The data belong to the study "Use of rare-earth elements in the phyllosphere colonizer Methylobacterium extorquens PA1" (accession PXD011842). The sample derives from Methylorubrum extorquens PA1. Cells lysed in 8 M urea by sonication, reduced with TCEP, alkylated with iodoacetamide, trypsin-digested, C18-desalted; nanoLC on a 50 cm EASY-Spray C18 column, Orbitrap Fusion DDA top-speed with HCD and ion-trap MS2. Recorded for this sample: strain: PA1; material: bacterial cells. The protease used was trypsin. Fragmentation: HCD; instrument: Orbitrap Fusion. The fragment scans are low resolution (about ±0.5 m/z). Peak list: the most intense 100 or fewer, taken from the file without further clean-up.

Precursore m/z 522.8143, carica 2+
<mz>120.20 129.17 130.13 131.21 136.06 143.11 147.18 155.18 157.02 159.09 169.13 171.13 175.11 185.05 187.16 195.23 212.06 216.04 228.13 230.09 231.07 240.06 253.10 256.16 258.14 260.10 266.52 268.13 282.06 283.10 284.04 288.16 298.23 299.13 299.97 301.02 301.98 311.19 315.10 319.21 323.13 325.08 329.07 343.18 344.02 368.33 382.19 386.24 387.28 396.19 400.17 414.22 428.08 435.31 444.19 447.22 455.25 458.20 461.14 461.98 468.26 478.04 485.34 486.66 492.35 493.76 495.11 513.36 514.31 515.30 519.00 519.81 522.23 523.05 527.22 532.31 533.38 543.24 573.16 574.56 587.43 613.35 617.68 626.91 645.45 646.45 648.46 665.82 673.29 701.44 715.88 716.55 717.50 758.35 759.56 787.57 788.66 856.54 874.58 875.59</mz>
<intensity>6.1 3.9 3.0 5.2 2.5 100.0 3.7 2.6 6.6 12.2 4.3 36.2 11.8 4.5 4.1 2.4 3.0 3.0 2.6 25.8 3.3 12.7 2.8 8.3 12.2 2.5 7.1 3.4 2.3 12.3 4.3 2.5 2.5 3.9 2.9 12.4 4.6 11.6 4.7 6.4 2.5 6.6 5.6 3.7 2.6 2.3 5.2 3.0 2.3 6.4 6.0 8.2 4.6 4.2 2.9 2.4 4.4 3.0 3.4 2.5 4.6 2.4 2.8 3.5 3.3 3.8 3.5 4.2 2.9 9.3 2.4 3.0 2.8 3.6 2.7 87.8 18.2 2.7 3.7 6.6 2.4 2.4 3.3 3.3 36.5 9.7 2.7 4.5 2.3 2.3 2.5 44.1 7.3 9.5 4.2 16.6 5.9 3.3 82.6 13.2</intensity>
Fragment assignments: 120.20 (imm F) | 143.11 (a2) | 171.13 (b2) | 175.11 (y1) | 230.09 (a3) | 240.06 (b3-H2O) | 258.14 (b3) | 288.16 (y2) | 311.19 (b4-H2O) | 382.19 (b5-H2O) | 400.17 (b5) | 435.31 (y3) | 513.36 (b6) | 515.30 (y4-NH3) | 532.31 (y4) | 533.38 (y4 iso1) | 645.45 (y5) | 646.45 (y5 iso1) | 716.55 (y6) | 717.50 (y6 iso1) | 787.57 (y7) | 788.66 (y7 iso1) | 856.54 (y8-H2O) | 874.58 (y8) | 875.59 (y8 iso1)
Call: AVSAALPFIR (0.99)
Calculated monoisotopic mass: 1043.6128 Da; Precursor error: +1.2 ppm